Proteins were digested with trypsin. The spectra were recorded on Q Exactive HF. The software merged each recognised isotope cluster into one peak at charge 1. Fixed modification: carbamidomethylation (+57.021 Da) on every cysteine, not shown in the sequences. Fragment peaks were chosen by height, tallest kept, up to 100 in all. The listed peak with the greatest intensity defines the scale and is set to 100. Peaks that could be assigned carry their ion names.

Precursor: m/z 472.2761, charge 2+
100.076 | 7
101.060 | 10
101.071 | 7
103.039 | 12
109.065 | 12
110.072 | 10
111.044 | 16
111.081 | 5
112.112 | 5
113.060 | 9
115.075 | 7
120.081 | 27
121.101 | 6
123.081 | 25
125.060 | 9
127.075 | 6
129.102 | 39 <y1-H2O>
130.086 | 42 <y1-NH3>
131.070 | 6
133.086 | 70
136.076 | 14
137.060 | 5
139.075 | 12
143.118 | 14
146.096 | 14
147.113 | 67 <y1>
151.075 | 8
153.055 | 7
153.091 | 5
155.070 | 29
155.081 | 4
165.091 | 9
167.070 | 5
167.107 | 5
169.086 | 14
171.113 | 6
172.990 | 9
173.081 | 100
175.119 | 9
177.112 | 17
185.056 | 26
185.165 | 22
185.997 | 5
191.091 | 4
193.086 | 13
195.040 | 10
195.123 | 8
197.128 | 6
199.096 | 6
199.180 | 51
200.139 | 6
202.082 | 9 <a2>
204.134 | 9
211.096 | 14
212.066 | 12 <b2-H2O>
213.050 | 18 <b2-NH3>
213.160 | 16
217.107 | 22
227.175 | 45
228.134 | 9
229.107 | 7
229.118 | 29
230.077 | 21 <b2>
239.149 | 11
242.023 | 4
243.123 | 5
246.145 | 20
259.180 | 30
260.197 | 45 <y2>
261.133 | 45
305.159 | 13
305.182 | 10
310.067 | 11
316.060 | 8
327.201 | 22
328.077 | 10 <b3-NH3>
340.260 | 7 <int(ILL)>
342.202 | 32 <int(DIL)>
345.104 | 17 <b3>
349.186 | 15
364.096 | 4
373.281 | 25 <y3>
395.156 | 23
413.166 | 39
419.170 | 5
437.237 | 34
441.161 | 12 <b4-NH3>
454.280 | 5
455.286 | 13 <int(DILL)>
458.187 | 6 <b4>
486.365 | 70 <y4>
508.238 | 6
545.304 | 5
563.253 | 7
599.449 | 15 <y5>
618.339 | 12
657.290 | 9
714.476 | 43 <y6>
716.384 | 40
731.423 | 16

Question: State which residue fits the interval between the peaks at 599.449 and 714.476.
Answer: They sit 115.027 apart, and that matches aspartate (D) (residue mass 115.027).

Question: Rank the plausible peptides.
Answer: DNDILLIK (0.99)

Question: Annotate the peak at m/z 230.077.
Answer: m/z 230.077 is identified as b2, representing the first 2 residues (DN), charge 1+.

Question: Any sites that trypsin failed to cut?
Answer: No missed cleavages.

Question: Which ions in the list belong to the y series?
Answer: y1, y2, y3, y4, y5 and y6.

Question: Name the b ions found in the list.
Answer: b2, b3 and b4.